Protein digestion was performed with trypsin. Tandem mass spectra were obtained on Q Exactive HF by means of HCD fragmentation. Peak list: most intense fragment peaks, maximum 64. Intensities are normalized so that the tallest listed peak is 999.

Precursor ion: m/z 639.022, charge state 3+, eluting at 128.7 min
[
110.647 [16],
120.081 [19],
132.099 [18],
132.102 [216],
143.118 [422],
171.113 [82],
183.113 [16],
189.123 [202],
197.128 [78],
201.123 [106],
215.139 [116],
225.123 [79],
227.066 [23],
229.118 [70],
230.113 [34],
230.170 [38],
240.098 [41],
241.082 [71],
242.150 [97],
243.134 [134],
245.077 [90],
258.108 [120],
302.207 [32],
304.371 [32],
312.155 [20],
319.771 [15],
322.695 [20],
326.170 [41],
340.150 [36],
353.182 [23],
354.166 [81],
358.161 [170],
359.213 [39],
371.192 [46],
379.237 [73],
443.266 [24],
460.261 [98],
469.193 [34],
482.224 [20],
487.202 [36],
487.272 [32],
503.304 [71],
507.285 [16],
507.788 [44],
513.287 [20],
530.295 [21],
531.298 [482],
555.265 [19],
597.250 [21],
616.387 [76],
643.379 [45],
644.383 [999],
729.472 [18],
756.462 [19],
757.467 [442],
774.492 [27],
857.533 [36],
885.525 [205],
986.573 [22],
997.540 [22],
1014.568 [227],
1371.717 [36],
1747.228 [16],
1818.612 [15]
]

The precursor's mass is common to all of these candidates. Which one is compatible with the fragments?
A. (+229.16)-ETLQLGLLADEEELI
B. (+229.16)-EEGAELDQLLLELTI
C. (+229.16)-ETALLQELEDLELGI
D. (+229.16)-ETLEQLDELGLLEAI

Candidate C.

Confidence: 0.99
Ion assignments: 644.383 b(4), 531.298 b(3), 757.467 b(5), 1014.568 b(7), 132.102 y(1), 885.525 b(6), 189.123 y(2), 358.161 LED internal, 243.134 EL internal, 258.108 QE internal, 215.139 EL-CO internal, 201.123 DL-CO internal, 460.261 b(2), 242.150 LQ internal, 245.077 ED internal, 171.113 y(2)-H2O, 225.123 EL-H2O internal, 616.387 a(4), 503.304 a(3), 229.118 DL internal, 371.192 LQE internal, 240.098 QE-H2O internal, 359.213 b(1), 230.170 intact tag, 1371.717 b(10), 340.150 LED-H2O internal, 487.202 ELED internal, 857.533 a(6), 230.113 QE-CO internal, 302.207 y(3), 353.182 LQE-H2O internal, 227.066 ED-H2O internal, 986.573 a(7), 997.540 b(7)-NH3, 513.287 b(3)-H2O, 729.472 a(5)